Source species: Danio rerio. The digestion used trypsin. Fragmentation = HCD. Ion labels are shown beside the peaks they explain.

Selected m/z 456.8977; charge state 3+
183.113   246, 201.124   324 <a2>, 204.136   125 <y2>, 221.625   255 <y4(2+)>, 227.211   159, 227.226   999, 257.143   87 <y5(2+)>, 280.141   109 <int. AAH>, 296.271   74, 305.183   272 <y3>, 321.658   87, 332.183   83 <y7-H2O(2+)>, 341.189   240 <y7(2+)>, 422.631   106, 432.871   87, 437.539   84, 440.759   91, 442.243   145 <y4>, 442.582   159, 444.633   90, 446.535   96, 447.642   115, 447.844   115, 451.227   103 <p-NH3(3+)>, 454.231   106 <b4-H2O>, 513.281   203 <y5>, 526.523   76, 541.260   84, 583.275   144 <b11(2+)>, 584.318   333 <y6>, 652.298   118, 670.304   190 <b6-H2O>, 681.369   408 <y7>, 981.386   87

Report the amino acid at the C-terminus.
Lysine, K.

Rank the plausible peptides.
EVKDESPAAHTGK 0.99